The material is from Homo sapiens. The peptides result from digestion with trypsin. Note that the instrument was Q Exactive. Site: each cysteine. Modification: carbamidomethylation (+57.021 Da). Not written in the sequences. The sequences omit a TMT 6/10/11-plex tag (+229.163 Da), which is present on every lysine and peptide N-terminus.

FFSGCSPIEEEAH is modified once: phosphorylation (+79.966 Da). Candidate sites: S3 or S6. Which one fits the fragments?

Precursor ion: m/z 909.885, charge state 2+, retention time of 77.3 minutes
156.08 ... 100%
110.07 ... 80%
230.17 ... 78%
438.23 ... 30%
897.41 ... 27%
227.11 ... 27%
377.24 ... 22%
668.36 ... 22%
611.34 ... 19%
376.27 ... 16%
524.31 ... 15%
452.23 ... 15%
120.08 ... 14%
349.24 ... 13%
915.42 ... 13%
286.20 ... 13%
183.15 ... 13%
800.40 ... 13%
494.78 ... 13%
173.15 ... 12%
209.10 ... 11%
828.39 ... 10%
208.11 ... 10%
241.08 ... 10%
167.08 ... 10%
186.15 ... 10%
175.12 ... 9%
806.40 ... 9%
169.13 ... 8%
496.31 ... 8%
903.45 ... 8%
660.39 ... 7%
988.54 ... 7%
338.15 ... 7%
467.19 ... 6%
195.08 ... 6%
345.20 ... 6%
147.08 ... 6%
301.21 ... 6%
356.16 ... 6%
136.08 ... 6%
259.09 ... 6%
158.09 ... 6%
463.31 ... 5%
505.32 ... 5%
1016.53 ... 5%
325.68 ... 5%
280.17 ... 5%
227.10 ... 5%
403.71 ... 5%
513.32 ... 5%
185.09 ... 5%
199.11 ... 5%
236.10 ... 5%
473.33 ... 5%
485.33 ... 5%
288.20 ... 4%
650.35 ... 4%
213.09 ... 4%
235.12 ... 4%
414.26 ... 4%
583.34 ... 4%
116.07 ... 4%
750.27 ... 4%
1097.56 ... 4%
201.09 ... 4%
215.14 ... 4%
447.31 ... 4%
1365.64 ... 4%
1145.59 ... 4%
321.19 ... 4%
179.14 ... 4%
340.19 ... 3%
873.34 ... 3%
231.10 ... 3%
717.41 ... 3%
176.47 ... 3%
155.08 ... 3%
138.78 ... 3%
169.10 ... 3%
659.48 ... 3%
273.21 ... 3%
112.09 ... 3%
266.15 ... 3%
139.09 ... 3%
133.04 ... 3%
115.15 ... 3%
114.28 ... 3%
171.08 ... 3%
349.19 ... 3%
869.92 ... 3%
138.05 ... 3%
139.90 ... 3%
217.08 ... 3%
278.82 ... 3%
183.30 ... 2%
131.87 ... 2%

Answer: S6 (FFSGCS[Phospho]PIEEEAH). There is a fit between b(3)+ at 611.34, b(4)+ at 668.36 and b(5)+ at 828.39 and S6, and none between b(3)+ at 611.34, b(4)+ at 668.36 and b(5)+ at 828.39 and S3.

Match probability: 99%
Explained peaks: 110.07 imm(H); 120.08 imm(F); 133.04 imm(C(cam)); 156.08 y(1)+; 201.09 internal EA; 209.10 y(2)-H2O+; 227.11 y(2)+; 230.17 tag ion; 231.10 internal EE-CO; 241.08 internal EE-H2O; 259.09 internal EE; 338.15 y(3)-H2O+; 340.19 internal PIE; 349.24 a(1)+; 356.16 y(3)+; 377.24 b(1)+; 467.19 y(4)-H2O+; 496.31 a(2)+; 524.31 b(2)+; 583.34 a(3)+; 611.34 b(3)+; 650.35 b(4)-H2O+; 668.36 b(4)+; 800.40 a(5)+; 828.39 b(5)+; 897.41 b(6)-H3PO4+; 1365.64 b(10)-H3PO4+